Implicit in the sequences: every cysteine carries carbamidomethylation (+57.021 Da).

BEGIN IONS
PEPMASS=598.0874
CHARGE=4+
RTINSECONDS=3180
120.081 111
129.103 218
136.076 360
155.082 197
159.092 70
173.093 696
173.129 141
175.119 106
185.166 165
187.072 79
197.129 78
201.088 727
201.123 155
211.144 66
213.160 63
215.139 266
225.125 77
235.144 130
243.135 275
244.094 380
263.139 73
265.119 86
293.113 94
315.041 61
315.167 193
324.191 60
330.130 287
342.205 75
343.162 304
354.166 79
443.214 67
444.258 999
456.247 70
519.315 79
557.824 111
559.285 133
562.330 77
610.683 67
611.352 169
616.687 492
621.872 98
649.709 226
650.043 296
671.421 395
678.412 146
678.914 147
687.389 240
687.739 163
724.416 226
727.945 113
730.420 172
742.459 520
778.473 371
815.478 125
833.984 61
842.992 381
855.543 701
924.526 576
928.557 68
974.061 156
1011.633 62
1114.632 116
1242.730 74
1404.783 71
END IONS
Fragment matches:
136.076: immonium Y
159.092: immonium W
173.093: a2
173.129: TV-CO internal
175.119: y1
185.166: LV-CO internal
201.088: b2
201.123: TV internal
213.160: LV internal
215.139: EL-CO internal
225.125: EL-H2O internal
235.144: VY-CO internal
243.135: EL internal
263.139: VY internal
265.119: YE-CO internal
293.113: YE internal
324.191: ELV-H2O internal
330.130: b3
342.205: ELV internal
443.214: b4
444.258: y4
519.315: y13³⁺
557.824: y9²⁺
559.285: y5
562.330: y14³⁺
616.687: y15³⁺
621.872: y10²⁺
649.709: y16³⁺
650.043: y16³⁺ M+1
678.412: y11²⁺
678.914: y11²⁺ M+1
727.945: y12²⁺
730.420: y18³⁺
778.473: y13²⁺
815.478: y7
833.984: y14-H2O²⁺
842.992: y14²⁺
924.526: y15²⁺
928.557: y8
974.061: y16²⁺
1114.632: y9
1242.730: y10
Best hit: AEELVYETVIKWIKKDPATR (high)
PTMs: none; Chemical formula: C110H177N27O32; Theoretical neutral mass: 2388.3053 Da; Error: +6.4 ppm; Share of listed intensity explained: 67%; Bond coverage: 15 of 19; Protein: Kelch-like protein 29 (KLHL29, Q96CT2); Residues: 493-512; Organism: Homo sapiens; Observed mass: 2388.320 Da; Stretches of unproven order: A1-E2, P17-T19

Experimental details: The sample was taken from Homo sapiens. The digest was prepared with trypsin. Peptide fragmentation: HCD.